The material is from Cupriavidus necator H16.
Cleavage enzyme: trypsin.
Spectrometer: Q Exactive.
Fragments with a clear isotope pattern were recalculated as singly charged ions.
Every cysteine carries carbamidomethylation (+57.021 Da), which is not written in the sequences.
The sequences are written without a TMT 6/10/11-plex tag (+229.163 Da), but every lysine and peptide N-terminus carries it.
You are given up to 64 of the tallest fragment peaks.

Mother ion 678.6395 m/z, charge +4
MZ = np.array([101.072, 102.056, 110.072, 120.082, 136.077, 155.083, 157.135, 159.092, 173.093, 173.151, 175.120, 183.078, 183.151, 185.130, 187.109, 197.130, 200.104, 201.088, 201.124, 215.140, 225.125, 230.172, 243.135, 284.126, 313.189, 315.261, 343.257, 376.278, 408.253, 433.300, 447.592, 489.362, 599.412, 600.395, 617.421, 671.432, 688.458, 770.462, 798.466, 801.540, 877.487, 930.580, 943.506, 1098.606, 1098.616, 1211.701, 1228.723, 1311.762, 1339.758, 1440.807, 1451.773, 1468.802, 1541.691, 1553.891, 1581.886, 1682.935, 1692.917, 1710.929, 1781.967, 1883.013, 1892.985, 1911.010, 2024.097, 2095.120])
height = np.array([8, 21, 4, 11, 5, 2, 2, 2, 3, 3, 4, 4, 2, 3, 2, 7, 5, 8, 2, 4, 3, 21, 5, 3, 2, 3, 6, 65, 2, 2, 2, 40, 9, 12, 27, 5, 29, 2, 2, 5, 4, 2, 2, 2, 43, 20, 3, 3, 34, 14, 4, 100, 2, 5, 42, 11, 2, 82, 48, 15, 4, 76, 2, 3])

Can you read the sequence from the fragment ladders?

The precursor appears at m/z 678.6395 with charge 4+; its neutral mass is 2710.529 Da.

Starting from water plus a proton (19.018), the y series reads from the C-terminus:
y1 376.278: +357.260 = K(+229.16)
y2 489.362: +113.084 = L/I
y3 617.421: +128.059 = Q
y4 688.458: +71.037 = A
y5 801.540: +113.082 = L/I
y6 930.580: +129.040 = E
Delta (MH+ - last y): 1780.96 = a stretch of undetermined residues

b ladder from the N-terminus, baseline proton = 1.007:
b1 343.257: +342.250 = L/I with the terminal +229.16
b ion 1098.606: +755.349 = a stretch of undetermined residues
b ion 1211.701: +113.095 = L/I
b ion 1339.758: +128.057 = Q
b ion 1468.802: +129.044 = E
b ion 1581.886: +113.084 = L/I
b ion 1710.929: +129.043 = E
b ion 1781.967: +71.038 = A
b ion 1911.010: +129.043 = E
b ion 2024.097: +113.087 = L/I
b ion 2095.120: +71.023 = A
Delta mass, final b ion to full peptide (MH+ minus water): 598.41 = a stretch of undetermined residues

Reading, N- to C-terminus: L[755.349]LQELEAELAQLK (unresolved stretches are given as masses). L is written for L/I.

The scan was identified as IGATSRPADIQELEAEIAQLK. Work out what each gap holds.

755.349: GATSRPAD, 755.356 by calculation
Total: 2710.527 Da calculated, 2710.529 Da from the precursor.

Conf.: 0.99
Assignments: [(1468.802, "b12"), (1710.929, "b14"), (1911.010, "b16"), (376.278, "y1"), (1781.967, "b15"), (1581.886, "b13"), (489.362, "y2"), (1339.758, "b11"), (688.458, "y4"), (617.421, "y3"), (230.172, "cleaved tag"), (102.056, "imm E"), (1211.701, "b10"), (1883.013, "a16"), (1440.807, "a12"), (600.395, "y3-NH3"), (1682.935, "a14"), (599.412, "y3-H2O"), (201.088, "internal-EA"), (101.072, "imm Q"), (343.257, "b1"), (1553.891, "a13"), (200.104, "internal-AQ"), (243.135, "internal-EL"), (671.432, "y4-NH3"), (801.540, "y5"), (183.078, "internal-EA-H2O"), (1451.773, "b12-NH3"), (215.140, "internal-EL-CO"), (1892.985, "b16-H2O"), (315.261, "a1"), (173.093, "internal-AT"), (284.126, "internal-PAD"), (2095.120, "b18"), (225.125, "internal-EL-H2O"), (1311.762, "a11"), (185.130, "internal-IA"), (157.135, "internal-IA-CO"), (155.083, "internal-AT-H2O"), (798.466, "b6-NH3"), (1692.917, "b14-H2O"), (1098.606, "b9"), (2024.097, "b17"), (930.580, "y6"), (313.189, "internal-IAQ"), (408.253, "b6++")]